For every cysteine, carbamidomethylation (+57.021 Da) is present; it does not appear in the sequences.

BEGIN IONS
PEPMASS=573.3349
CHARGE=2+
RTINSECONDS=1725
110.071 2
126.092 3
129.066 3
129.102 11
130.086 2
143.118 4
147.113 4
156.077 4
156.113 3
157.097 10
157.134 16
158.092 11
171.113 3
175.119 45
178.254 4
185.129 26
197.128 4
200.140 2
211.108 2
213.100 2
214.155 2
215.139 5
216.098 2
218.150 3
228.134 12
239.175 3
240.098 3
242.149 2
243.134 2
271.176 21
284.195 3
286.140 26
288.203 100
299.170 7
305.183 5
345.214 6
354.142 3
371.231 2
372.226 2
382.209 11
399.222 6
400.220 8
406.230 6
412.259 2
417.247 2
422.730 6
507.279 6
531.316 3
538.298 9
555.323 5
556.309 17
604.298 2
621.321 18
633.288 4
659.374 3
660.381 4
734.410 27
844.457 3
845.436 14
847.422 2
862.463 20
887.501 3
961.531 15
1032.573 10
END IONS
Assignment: IAVQINTTSAK, probability 0.90
Formula: C49H88N14O17
Precursor error: +8.8 ppm
Backbone bonds with an ion: 10 of 10
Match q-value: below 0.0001
Assignments: {"y1-H2O": 129.102, "y1-NH3": 130.086, "y1": 147.113, "a2": 157.134, "b2": 185.129, "y2-H2O": 200.140, "y2": 218.150, "b3": 284.195, "internal AVQ": 299.170, "y3": 305.183, "y4": 406.230, "b4": 412.259, "y8-H2O²⁺": 422.730, "y5": 507.279, "y6-NH3": 604.298, "y6": 621.321, "y7": 734.410, "y8-H2O": 844.457, "y8-NH3": 845.436, "y8": 862.463, "y9": 961.531, "y10": 1032.573}

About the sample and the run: Biological source: Moorella thermoacetica ATCC 39073. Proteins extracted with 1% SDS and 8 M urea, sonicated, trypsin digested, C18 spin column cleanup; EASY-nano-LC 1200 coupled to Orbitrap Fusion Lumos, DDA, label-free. Conditions of this sample: strain: ATCC 39073. The proteins had been digested by trypsin. Instrument: Orbitrap Fusion Lumos, HCD.